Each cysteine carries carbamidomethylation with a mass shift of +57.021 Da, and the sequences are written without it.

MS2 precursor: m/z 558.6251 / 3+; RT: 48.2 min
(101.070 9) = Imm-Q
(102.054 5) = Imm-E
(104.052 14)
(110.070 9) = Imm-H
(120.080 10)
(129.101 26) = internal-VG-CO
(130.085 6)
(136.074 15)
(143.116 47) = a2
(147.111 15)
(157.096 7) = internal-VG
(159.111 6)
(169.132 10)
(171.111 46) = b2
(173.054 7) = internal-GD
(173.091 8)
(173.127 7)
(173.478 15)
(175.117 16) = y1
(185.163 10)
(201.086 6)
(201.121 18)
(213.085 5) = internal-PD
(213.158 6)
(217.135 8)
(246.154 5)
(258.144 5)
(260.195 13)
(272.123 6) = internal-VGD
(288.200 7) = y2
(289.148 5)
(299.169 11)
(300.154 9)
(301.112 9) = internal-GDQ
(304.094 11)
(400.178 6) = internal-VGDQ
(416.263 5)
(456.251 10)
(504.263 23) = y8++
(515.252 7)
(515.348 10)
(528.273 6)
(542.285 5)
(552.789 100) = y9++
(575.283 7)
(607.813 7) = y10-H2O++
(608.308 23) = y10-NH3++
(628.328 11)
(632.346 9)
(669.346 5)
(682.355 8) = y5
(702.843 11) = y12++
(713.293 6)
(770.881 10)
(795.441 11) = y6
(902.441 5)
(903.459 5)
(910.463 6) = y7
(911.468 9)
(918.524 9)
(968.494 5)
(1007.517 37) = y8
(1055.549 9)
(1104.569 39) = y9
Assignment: VAVGDQPPDIEHQIR 99%
Chemical formula: C72H116N22O24
Monoisotopic mass: 1672.8533 Da
Intensity explained: 58%
Bond coverage: 9 of 14

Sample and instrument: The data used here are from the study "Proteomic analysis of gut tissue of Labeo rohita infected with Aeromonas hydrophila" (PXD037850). Taxon: Labeo rohita. The proteins underwent trypsin digestion. The measurements used Orbitrap Fusion as the mass spectrometer and HCD for fragmentation.